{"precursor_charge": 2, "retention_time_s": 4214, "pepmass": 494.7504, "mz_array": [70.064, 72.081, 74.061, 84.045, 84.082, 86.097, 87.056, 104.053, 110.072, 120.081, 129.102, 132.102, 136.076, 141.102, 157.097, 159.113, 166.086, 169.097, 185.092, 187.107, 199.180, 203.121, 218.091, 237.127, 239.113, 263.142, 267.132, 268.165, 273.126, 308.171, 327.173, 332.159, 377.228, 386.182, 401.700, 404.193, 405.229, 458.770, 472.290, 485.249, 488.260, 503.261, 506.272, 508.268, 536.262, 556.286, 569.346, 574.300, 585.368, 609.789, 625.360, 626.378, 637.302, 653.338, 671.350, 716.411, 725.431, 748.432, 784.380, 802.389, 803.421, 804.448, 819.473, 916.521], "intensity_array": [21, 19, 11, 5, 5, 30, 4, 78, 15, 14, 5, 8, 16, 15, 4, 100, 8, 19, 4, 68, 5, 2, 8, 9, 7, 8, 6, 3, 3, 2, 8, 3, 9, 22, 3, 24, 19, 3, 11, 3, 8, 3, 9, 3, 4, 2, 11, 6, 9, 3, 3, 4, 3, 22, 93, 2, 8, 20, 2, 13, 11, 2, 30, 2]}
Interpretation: SVMPAVHTF (near certain, 99%)
Modified residues: none
Chemical formula: C45H69N11O12S
Mass error: +1.5 ppm
Matched intensity: 66%
Peak labels: 70.064 [imm. P] | 72.081 [imm. V] | 74.061 [imm. T] | 104.053 [imm. M] | 110.072 [imm. H] | 120.081 [imm. F] | 159.113 [a2] | 166.086 [y1] | 169.097 [b2-H2O] | 187.107 [b2] | 239.113 [int. HT] | 267.132 [y2] | 268.165 [int. PAV] | 308.171 [int. AVH] | 327.173 [y6-H2O^2] | 386.182 [y3-H2O] | 401.700 [y7^2] | 404.193 [y3] | 485.249 [y4-H2O] | 503.261 [y4] | 506.272 [int. PAVHT] | 556.286 [y5-H2O] | 574.300 [y5] | 653.338 [y6-H2O] | 671.350 [y6] | 784.380 [y7-H2O] | 802.389 [y7]

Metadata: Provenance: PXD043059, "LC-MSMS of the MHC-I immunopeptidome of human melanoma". The material is from Homo sapiens. Sample conditions: extract: MHC class I immunoprecipitated peptides. Proteolytic digestion was not part of the sample preparation. The spectra were recorded on orbitrap.